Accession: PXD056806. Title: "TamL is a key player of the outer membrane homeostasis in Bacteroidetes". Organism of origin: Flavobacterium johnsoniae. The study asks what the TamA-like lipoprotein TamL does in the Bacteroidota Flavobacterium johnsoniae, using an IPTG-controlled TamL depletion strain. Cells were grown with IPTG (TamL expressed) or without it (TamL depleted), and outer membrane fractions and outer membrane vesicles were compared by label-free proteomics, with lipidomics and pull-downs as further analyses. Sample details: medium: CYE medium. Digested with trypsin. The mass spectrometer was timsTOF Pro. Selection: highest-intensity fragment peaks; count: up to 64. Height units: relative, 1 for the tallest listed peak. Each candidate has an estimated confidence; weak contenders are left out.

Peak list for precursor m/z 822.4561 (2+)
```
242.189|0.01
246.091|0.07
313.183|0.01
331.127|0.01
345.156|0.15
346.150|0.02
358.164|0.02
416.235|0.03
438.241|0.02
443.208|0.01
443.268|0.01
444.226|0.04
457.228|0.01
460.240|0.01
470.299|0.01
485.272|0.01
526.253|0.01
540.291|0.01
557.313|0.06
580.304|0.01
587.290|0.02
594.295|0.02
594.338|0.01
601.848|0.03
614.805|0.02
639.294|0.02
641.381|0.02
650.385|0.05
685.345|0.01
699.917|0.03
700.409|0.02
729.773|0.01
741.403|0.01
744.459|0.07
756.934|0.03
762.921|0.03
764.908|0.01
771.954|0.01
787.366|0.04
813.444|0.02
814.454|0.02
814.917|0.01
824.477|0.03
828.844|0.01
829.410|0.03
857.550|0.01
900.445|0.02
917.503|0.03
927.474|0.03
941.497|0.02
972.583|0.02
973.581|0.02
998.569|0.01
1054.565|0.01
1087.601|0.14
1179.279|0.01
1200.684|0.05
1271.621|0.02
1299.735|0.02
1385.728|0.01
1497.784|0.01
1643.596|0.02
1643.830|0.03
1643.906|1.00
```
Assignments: b2 = 246.09, b3 = 345.16, a4 = 416.24, b4 = 444.23, internal LDDI = 457.23, y4-17 = 470.30, internal IKEN = 485.27, b5-17 = 540.29, b5 = 557.31, y11-18^2 = 641.38, y11^2 = 650.39, y12^2 = 699.92, y6 = 744.46, y13^2 = 756.93, b7 = 787.37, precursor-18^2 = 813.44, y7 = 857.55, b8 = 900.45, y8 = 972.58, y9 = 1087.60, y10 = 1200.68, b11 = 1271.62, y11 = 1299.74, b13 = 1497.78, precursor = 1643.91
Peptide: MNVVLDDIKENIIK
Confidence: 0.99
Modified residues: none
Formula: C72H126N18O23S
From protein: Uncharacterized protein (SAMN05444388_11676, A0A1M5VAH5)
Location: 186-199
Taxon: Flavobacterium johnsoniae
Observed mass: 1642.898 Da
Stretches of unproven order: K9-N11